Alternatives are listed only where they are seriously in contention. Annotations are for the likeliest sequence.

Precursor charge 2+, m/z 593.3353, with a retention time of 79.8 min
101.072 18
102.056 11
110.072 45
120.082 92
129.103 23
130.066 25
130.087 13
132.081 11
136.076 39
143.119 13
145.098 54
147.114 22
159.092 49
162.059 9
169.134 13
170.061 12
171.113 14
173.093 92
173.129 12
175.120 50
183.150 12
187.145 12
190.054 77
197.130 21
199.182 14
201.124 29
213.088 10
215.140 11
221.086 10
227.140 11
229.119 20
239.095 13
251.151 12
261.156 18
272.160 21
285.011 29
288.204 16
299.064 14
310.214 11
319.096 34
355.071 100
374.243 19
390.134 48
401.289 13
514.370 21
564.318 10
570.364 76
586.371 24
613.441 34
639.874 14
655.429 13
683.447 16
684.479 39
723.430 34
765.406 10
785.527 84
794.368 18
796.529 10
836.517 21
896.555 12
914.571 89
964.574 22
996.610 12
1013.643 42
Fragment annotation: 147.114: y1 +K; 261.156: y2 +N; 374.243: y3 +I; 570.364: y5 +PV; 683.447: y6 +I; 796.529: y7 +L; 996.610: y9 +EA; 190.054: b1 +[+42.0106]-M[+15.9949]; 319.096: b2 +E; 390.134: b3 +A; 129.103: y1-H2O; 130.087: y1-NH3; 162.059: a1; 102.056: imm(E)
First choice: [+42.0106]-M[+15.9949]EALIPVINK
P(correct): 99%
Modified residues: acetylation on the N-terminus and oxidation on M1 | Chemical formula: C53H92N12O16S | Calculated monoisotopic mass: 1184.6475 Da | Precursor error: +7.2 ppm | Bonds covered: 8 of 9 | Species: Homo sapiens | Order not shown by the fragments: P6-V7
Probably mixed in: TAVETAVLLLR, 2+, precursor 593.37. Ions: 173.093: b2; 175.120: y1; 272.160: b3; 288.204: y2; 401.289: y3; 514.370: y4; 613.441: y5; 684.479: y6; 785.527: y7; 914.571: y8; 1013.643: y9

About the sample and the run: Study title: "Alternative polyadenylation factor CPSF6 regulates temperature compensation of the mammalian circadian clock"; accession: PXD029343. Origin (species): Homo sapiens. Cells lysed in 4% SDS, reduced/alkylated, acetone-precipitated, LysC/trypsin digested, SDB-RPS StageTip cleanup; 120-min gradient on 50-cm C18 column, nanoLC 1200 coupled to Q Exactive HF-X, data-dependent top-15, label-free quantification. Conditions of this sample: strain: U-2 OS; material: cells. The digest was prepared with trypsin. Acquired with HCD fragmentation.